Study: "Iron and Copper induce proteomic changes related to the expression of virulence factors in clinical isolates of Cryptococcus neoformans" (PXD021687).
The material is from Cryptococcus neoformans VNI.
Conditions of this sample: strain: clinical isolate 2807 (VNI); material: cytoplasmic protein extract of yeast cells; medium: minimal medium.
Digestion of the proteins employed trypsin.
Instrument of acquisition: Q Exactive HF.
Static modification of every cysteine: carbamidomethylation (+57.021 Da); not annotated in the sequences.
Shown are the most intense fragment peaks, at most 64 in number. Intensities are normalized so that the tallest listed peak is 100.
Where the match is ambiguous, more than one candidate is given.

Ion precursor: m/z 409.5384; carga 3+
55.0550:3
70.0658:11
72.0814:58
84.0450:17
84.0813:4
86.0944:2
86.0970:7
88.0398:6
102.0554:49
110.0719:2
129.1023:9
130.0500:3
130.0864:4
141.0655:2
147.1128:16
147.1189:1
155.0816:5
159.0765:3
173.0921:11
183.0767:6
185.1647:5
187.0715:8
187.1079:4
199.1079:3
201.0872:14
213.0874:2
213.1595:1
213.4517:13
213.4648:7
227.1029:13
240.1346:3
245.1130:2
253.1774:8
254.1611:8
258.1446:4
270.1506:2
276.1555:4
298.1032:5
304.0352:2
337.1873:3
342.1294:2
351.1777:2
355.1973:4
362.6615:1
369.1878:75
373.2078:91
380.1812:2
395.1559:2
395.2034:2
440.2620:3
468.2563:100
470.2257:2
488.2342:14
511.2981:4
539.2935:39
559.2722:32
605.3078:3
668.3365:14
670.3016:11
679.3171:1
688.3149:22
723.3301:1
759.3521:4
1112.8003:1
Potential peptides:
#1 RPDVAEADPEK, probability 99%
Modifications: none | Chemical formula: C51H83N15O20 | Theoretical neutral mass: 1225.5939 Da | Precursor mass error: -0.4 ppm | Explained intensity: 89% | Measured neutral mass: 1225.593 Da | Residues the ladder does not order: R1-P2
Identified fragments: 70.0658 [immonium P], 72.0814 [immonium V], 84.0450 [immonium E-H2O], 84.0813 [immonium K-NH3], 88.0398 [immonium D], 102.0554 [immonium E], 129.1023 [y1-H2O], 130.0864 [y1-NH3], 147.1128 [y1], 159.0765 [int(AD-CO)], 173.0921 [int(AE-CO)], 183.0767 [int(AE-H2O)], 187.0715 [int(AD)], 187.1079 [y3^2], 199.1079 [int(PE-CO)], 201.0872 [int(AE)], 213.0874 [int(PD)], 227.1029 [int(PE)], 254.1611 [b2], 258.1446 [y2-H2O], 270.1506 [b5^2], 276.1555 [y2], 342.1294 [int(DPE)], 351.1777 [b3-H2O], 355.1973 [y3-H2O], 369.1878 [b3], 373.2078 [y3], 380.1812 [y7^2], 440.2620 [a4], 468.2563 [b4], 470.2257 [y4-H2O], 488.2342 [y4], 511.2981 [a5], 539.2935 [b5], 559.2722 [y5], 668.3365 [b6], 670.3016 [y6-H2O], 688.3149 [y6], 759.3521 [y7]